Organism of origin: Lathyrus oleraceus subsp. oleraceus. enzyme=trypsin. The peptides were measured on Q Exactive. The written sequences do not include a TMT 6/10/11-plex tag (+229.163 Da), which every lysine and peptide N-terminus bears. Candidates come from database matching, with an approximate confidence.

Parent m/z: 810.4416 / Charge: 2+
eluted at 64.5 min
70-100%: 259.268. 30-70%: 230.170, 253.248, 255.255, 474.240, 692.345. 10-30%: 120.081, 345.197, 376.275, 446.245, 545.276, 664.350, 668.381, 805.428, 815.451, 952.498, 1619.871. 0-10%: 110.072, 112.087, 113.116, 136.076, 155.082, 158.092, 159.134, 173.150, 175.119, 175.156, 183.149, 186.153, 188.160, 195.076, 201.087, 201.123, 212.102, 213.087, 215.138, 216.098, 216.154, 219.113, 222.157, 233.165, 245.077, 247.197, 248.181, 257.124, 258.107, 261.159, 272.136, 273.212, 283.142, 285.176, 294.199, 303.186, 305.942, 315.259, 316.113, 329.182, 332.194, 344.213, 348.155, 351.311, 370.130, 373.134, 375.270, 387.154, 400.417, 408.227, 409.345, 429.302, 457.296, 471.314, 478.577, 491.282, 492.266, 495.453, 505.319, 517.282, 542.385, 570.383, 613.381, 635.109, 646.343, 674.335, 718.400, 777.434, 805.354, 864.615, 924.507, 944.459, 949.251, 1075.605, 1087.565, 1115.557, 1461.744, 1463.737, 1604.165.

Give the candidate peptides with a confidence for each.
DEAFIFYEK (prob. 99%)

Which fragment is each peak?
120.081 is imm. F, 136.076 is imm. Y, 230.170 is intact tag, 332.194 is int AFI, 345.197 is b1, 348.155 is int EAF, 376.275 is y1, 408.227 is y4^2+, 446.245 is a2, 474.240 is b2, 505.319 is y2, 517.282 is a3, 545.276 is b3, 664.350 is a4, 668.381 is y3, 674.335 is b4-H2O, 692.345 is b4, 777.434 is a5, 805.428 is b5, 815.451 is y4, 924.507 is a6, 952.498 is b6, 1075.605 is y6, 1087.565 is a7, 1115.557 is b7, 1619.871 is precursor

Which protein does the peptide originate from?
Albumin-2 (P08688, Pisum sativum), residues 74 to 82; the same sequence is also encoded elsewhere (other genes: 1).

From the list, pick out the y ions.
y1, y2, y3, y4 and y6.

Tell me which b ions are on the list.
b1, b2, b3, b4, b5, b6 and b7.

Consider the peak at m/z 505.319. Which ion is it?
The peak at m/z 505.319 comes from y2, that is, the last 2 residues (EK), charge 1+.